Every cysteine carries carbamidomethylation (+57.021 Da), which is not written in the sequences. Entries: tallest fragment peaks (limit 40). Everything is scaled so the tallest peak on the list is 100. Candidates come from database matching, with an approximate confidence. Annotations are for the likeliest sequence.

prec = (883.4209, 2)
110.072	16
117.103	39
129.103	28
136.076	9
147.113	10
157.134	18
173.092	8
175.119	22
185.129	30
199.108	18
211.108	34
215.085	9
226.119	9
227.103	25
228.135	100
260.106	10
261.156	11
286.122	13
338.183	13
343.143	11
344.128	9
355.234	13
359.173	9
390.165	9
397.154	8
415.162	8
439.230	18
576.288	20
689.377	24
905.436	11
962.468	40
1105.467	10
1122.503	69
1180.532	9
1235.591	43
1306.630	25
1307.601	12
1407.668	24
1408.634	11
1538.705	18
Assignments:
110.072,Imm-H
136.076,Imm-Y
157.134,int. AL-CO
173.092,int. TA
175.119,y1
185.129,int. AL
211.108,b2-NH3
228.135,b2
260.106,int. QM
338.183,y2
359.173,b3
439.230,y3
576.288,y4
689.377,y5
905.436,y7
962.468,y8
1105.467,y9-NH3
1122.503,y9
1235.591,y10
1306.630,y11
1407.668,y12
1538.705,y13
Rank 1: VQMTALCGSELHTYR (prob. 99%)
Calculated mass: 1764.8287 Da
Precursor mass error: -0.8 ppm
Share of listed intensity explained: 69%
Protein match: S-(Hydroxymethyl)glutathione dehydrogenase (NCU00028, U9WGL1)

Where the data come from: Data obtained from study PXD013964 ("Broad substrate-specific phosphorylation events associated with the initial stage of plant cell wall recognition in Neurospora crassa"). The analysed material came from Neurospora crassa. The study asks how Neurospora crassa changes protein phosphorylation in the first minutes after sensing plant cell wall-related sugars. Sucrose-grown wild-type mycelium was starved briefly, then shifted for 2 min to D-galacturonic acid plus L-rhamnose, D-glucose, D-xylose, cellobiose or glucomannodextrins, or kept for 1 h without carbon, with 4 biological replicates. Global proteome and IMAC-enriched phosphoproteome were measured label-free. Conditions of this sample: strain: FGSC 2489; genotype: wild type; medium: Vogel's salts, pre-grown on 2% sucrose; treatment: D-galacturonic acid + L-rhamnose; dose: 1 mM each; time: 2 minute. Digestion was done with trypsin. Which instrument? Q Exactive.